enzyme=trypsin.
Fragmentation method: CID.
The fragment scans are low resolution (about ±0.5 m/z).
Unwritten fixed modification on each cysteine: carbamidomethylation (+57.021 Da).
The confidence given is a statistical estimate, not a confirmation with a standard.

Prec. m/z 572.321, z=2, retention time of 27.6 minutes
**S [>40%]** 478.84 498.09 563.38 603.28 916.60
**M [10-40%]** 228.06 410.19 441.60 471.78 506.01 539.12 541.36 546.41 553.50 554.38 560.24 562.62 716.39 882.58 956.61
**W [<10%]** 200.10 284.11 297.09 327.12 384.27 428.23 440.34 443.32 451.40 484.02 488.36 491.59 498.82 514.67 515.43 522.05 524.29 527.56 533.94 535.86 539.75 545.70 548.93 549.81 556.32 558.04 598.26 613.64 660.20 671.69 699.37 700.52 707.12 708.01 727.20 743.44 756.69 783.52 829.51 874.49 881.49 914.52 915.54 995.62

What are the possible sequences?
NISLIGPTGSGK
Probability correct: 0.99

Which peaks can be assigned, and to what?
y7: 603.28
parent-H2O++: 563.38
y10: 916.60
y8: 716.39
b5: 541.36
y6: 546.41
b2: 228.06
b4-H2O: 410.19
b6: 598.26
a2: 200.10
y9: 829.51
y8-NH3: 699.37
b4: 428.23
y11++: 515.43
b3-H2O: 297.09
b5-NH3: 524.29

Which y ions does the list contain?
y6, y7, y8, y9, y10 and y11.

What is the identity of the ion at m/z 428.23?
The ion at m/z 428.23 is b4, corresponding to the first 4 residues (NISL), charge 1+.

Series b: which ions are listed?
b2, b4, b5 and b6.

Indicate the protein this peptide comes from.
ATP-dependent Clp protease ATP-binding subunit ClpX (clpX, P50866), residues 111 to 122.